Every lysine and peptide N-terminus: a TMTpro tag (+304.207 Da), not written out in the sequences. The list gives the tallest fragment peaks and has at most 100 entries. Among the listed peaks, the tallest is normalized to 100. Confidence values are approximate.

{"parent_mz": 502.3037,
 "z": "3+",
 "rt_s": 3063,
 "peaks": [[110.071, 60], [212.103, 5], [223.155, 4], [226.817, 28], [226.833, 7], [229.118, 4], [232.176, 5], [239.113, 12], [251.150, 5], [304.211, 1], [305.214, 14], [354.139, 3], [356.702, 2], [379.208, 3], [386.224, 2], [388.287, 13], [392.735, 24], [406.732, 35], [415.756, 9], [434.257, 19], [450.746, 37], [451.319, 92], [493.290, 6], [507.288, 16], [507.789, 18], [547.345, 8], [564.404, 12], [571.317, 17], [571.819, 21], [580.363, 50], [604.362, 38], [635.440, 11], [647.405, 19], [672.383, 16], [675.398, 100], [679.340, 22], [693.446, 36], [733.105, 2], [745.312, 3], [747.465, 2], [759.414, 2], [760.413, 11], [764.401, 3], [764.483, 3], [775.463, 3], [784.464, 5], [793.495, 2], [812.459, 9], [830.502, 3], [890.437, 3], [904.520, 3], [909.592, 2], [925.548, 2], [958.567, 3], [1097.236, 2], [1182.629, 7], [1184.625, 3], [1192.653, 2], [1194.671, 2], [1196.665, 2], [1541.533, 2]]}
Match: Q(deam)LGAHLEK [99%]
Formula: C55[13C]14H115N13[15N]4O19 | Calculated mass: 1503.8906 Da | Precursor error: -0.9 ppm | Matched intensity: 60% | Bond coverage: 7 of 7 | Organism: Bdellovibrio bacteriovorus | Order not fixed by the main ion series: none
Ions assigned: immonium H (110.071); internal-HL-CO (223.155); internal-HL (251.150); tag ion (305.214); internal-LGAH (379.208); b5++ (406.732); y4++ (415.756); b1 (434.257); y1 (451.319); b2 (547.345); y2 (580.363); b3 (604.362); a4 (647.405); b4 (675.398); y3 (693.446); a5 (784.464); b5 (812.459); y4 (830.502); b6 (925.548); y6 (958.567)

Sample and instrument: Proteins were digested with trypsin. MS used: Orbitrap Fusion Lumos.